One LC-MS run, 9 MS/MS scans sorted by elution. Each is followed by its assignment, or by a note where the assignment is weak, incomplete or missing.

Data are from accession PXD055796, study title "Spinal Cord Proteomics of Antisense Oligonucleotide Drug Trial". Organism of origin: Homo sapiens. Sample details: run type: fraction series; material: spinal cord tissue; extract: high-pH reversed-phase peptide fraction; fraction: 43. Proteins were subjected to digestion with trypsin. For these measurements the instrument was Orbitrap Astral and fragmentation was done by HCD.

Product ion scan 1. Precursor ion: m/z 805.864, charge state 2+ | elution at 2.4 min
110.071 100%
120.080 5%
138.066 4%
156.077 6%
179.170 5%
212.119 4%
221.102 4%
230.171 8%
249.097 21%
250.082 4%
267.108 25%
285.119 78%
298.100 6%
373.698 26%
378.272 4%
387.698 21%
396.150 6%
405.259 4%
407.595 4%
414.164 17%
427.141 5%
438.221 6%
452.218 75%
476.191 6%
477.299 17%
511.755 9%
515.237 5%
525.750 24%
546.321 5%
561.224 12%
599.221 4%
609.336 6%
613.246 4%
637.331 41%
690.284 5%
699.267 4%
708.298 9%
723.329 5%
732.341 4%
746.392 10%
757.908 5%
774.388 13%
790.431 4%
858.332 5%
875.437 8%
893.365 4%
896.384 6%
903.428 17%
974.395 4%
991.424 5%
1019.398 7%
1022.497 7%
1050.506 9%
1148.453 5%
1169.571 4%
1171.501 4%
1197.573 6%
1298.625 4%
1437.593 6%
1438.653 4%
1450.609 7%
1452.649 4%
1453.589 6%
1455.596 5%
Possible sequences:
#1 [TMTpro]-TAC[Carbamidomethyl]HEFFEHE | 99%
Molecular formula: C65[13C]7H100N16[15N]2O22S
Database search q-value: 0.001
Source protein: Protein S100-B (S100B, P04271)
Protein positions: 83-92
Organism: Homo sapiens
Labelled peaks:
imm H	110.071
imm F	120.080
y2-H2O	267.108
y2	285.119
a1	378.272
y3-H2O	396.150
y3	414.164
internal C[Carbamidomethyl]HE	427.141
b5²⁺	452.218
b2	477.299
b6²⁺	525.750
y4	561.224
a3	609.336
b3	637.331
y5-H2O	690.284
y5	708.298
b9-H2O²⁺	723.329
b9²⁺	732.341
a4	746.392
b4	774.388
a5	875.437
b5	903.428
y7	974.395
a6	1022.497
b6	1050.506
a7	1169.571
b7	1197.573

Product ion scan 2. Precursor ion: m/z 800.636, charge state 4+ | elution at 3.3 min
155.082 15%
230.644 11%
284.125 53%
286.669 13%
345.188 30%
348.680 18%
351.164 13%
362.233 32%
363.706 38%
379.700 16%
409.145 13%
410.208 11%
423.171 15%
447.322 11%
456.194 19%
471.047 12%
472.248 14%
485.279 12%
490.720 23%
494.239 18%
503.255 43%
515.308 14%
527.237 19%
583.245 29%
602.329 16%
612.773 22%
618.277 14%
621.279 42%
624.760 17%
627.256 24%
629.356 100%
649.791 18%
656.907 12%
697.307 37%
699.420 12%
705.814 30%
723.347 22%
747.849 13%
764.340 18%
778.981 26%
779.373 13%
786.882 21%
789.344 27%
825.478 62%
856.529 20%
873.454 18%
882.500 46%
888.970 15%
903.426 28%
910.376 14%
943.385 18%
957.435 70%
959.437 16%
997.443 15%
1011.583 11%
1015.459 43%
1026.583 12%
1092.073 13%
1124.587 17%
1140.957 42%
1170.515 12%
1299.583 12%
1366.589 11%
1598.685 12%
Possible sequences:
#1 [TMTpro]-GPP[Oxidation]GPVGP[Oxidation]PGSNGPVGEP[Oxidation]GPEGPAGNDGTP[Oxidation]GR | 20%
#2 [TMTpro]-GP[Oxidation]PGPVGPP[Oxidation]GSNGPVGEP[Oxidation]GPEGPAGNDGTP[Oxidation]GR | 20%
#3 something unlisted | 60%
Labelled peaks for the first candidate:
internal GPE	284.125
y3	345.188
b1	362.233
y5	503.255
y6	618.277
b4	629.356
y15-NH3²⁺	697.307
y15²⁺	705.814
y8	789.344
b6	825.478
b7	882.500
y10	957.435
y11-NH3	997.443

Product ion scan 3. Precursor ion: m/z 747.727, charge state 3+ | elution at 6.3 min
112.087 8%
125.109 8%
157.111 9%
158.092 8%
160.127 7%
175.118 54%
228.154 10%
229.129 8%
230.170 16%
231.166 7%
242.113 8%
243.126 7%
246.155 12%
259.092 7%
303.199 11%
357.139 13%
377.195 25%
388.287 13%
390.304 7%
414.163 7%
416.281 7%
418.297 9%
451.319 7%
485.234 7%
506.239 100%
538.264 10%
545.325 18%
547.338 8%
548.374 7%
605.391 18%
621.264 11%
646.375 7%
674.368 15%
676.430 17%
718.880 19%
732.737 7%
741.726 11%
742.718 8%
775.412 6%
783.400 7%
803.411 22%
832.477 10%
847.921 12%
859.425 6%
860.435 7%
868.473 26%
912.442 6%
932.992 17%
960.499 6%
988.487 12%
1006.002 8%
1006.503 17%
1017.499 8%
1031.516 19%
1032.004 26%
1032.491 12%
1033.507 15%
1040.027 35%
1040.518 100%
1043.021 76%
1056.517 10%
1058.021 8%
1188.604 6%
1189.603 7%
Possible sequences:
#1 [TMTpro]-LEEEGQS[Dehydrated]LK[TMTpro]DEM[Oxidation]AR | 20%
#2 [TMTpro]-LEEEGQSLK[TMTpro]D[Dehydrated]EM[Oxidation]AR | 10%
#3 [TMTpro]-LEEEGQSLK[TMTpro]DE[Dehydrated]M[Oxidation]AR | 5%
#4 something unlisted | 65%
Labelled peaks for the first candidate:
imm R-NH3	112.087
y1-NH3	158.092
y1	175.118
y2-NH3	229.129
y2	246.155
a1	390.304
b1	418.297
b2	547.338
y10²⁺	718.880
p-H2O³⁺	741.726
y11²⁺	783.400
y12²⁺	847.921
y13²⁺	912.442

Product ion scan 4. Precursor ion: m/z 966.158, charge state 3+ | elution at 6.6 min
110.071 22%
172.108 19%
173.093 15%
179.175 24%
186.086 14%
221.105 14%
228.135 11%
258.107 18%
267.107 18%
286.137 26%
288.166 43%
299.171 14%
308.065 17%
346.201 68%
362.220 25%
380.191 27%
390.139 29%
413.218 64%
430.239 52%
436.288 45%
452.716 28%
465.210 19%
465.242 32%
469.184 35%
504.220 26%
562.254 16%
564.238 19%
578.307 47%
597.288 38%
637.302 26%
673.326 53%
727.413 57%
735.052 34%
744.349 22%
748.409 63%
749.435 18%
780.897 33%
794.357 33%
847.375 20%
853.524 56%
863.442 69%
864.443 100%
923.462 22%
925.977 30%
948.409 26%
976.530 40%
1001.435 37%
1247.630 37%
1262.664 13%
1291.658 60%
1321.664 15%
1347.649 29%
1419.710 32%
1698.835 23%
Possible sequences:
#1 [TMTpro]-TGDLGDINAEQ[Deamidated]LPGREHLNEPGTR picked at isotope +2 | 55%
#2 [TMTpro]-TGDLGDIN[Deamidated]AEQLPGREHLNEPGTR picked at isotope +2 | 30%
#3 something unlisted | 15%
Source protein: Phospholipase A-2-activating protein (PLAA, Q9Y263)
Protein positions: 326-349
Organism: Homo sapiens
Labelled peaks for the first candidate:
imm H	110.071
internal GDL	286.137
internal INA	299.171
internal EHL	380.191
y4-NH3	413.218
y4	430.239
b3	578.307
y6	673.326
b5	748.409
b6	863.442
b6+i	864.443
y8	923.462
b7	976.530
y11-H2O	1247.630
b11	1419.710

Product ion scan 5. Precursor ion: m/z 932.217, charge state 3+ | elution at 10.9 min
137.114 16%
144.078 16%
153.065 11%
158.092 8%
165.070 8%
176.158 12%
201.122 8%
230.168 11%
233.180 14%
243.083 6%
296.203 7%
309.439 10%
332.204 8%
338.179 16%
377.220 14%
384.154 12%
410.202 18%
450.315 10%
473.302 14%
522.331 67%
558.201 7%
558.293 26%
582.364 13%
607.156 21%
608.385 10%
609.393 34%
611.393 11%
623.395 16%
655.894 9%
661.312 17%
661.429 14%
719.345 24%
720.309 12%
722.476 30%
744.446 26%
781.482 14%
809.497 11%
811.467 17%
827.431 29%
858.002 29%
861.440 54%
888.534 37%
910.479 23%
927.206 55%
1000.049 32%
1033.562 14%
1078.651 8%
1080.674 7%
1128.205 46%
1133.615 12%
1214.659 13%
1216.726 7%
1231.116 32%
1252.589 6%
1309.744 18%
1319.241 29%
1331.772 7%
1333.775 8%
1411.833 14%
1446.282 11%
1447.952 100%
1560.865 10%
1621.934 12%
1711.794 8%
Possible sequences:
#1 [TMTpro]-FGIAAK[TMTpro]YQLDPTASISAK[TMTpro] picked at isotope +1 | 65%
#2 something unlisted | 35%
Labelled peaks:
y3	609.393
y4	722.476
b8²⁺	744.446
y5	809.497
y8	1078.651

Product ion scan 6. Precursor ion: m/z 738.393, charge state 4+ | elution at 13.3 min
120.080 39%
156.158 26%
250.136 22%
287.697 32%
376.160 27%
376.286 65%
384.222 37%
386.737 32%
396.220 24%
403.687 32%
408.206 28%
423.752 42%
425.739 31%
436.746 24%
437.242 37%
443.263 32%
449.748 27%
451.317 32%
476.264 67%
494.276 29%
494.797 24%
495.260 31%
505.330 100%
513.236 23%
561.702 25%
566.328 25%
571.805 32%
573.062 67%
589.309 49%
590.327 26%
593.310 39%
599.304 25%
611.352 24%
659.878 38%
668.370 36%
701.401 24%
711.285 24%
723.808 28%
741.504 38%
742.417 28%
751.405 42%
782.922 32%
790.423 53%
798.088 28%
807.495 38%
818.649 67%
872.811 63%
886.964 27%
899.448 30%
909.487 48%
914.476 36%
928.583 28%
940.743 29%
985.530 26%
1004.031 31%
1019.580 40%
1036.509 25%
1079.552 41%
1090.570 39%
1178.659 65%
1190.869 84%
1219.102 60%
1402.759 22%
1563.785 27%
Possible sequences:
#1 [TMTpro]-VTPGSTC[Carbamidomethyl]AVFGLGGVGLSAVM[Oxidation]GC[Carbamidomethyl]K[TMTpro] picked at isotope +1 | 90%
Molecular formula: C115[13C]14H215N29[15N]4O38S3
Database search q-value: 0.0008
Labelled peaks:
imm F	120.080
a1	376.286
y4²⁺	408.206
y1	451.317
b2	505.330
y8²⁺	593.310
y2	611.352
y3	668.370
y4-CH4SO	751.405
y15²⁺	886.964
y5	914.476
y6	985.530

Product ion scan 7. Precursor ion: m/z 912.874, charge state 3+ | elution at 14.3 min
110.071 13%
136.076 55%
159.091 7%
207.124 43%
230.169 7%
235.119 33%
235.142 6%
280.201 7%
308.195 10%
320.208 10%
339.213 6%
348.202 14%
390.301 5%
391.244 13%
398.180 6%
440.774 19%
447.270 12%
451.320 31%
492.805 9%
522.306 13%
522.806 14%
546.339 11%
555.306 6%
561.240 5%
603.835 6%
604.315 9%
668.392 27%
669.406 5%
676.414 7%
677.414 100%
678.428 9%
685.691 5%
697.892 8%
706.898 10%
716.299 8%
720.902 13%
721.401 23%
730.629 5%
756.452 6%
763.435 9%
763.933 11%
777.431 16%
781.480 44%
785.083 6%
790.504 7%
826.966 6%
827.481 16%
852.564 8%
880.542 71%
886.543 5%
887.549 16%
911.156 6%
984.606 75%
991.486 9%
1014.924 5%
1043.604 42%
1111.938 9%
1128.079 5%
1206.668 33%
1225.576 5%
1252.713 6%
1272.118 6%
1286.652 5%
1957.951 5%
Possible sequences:
#1 [TMTpro]-SYLLVYYPHIVVPPLPEK[TMTpro] picked at isotope +1 | 99%
Molecular formula: C122[13C]14H209N23[15N]4O31
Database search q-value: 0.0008
Source protein: Sorting nexin-4 (SNX4, O95219)
Protein positions: 115-132
Organism: Homo sapiens
Labelled peaks:
imm H	110.071
imm Y	136.076
internal PH-CO	207.124
internal PH	235.119
internal PPL	308.195
y3²⁺	339.213
internal PHI	348.202
internal YPH	398.180
internal PHIV	447.270
y1	451.320
y6²⁺	492.805
internal PHIVV	546.339
b2	555.306
internal YYPH	561.240
b3	668.392
y3	677.414
b9²⁺	720.902
b9²⁺+i	721.401
b10²⁺	777.431
b4	781.480
y4	790.504
b11²⁺	826.966
b5	880.542
y5	887.549
y6	984.606
b6	1043.604
b7	1206.668

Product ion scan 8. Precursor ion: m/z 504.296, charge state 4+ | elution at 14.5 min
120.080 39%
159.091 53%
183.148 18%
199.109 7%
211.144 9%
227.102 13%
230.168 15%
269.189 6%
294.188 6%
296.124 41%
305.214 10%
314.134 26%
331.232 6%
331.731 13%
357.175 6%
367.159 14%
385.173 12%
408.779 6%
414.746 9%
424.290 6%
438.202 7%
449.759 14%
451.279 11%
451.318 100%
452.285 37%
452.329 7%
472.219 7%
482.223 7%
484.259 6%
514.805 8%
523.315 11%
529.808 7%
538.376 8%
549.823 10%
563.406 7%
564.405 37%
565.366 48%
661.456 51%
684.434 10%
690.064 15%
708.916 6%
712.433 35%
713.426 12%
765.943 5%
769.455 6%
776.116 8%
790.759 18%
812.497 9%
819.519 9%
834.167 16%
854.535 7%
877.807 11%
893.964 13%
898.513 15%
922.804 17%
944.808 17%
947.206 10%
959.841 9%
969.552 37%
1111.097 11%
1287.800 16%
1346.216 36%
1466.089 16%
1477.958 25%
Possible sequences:
#1 [TMTpro]-FIFWAPESAPLK[TMTpro] | 99%
Molecular formula: C87[13C]14H150N16[15N]4O22
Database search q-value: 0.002
Labelled peaks:
imm F	120.080
imm W	159.091
internal PL-CO	183.148
internal PE-CO	199.109
internal PL	211.144
internal PE	227.102
internal PES-H2O	296.124
cleaved tag	305.214
internal PES	314.134
y3²⁺	331.232
internal APES	385.173
a1	424.290
y1	451.318
b1	452.285
internal PESAP	482.223
y7-NH3²⁺	514.805
y7²⁺	523.315
y8-H2O²⁺	549.823
y2	564.405
b2	565.366
y3	661.456
a3	684.434
b3	712.433
y5	819.519
b4	898.513
b5	969.552

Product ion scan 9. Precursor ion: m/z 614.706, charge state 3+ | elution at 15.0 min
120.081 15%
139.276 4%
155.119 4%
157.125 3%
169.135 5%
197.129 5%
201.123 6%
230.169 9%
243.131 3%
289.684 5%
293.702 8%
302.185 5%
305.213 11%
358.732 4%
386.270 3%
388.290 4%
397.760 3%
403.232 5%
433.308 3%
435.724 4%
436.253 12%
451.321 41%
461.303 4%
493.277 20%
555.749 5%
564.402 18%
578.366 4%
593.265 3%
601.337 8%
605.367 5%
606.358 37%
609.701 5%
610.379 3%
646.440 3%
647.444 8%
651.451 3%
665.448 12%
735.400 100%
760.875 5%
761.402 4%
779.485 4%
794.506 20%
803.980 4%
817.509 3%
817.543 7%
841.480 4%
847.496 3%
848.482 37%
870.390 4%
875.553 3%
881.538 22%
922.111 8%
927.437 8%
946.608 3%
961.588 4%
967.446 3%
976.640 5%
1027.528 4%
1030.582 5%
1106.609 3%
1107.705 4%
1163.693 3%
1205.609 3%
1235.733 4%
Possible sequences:
#1 [TMTpro]-MGIEILSFT[Dehydrated]IK[TMTpro] | 65%
#2 [TMTpro]-MGIEILS[Dehydrated]FTIK[TMTpro] | 15%
#3 something unlisted | 20%
Labelled peaks for the first candidate:
imm F	120.081
internal T[Dehydrated]I	197.129
internal LS	201.123
internal IE	243.131
cleaved tag	305.213
y4²⁺	397.760
y1-H2O	433.308
b1	436.253
y1	451.321
b2	493.277
y2	564.402
a3	578.366
b3	606.358
y3	647.444
b4	735.400
y4	794.506
b5	848.482
y5	881.538
b7-H2O	1030.582
y7	1107.705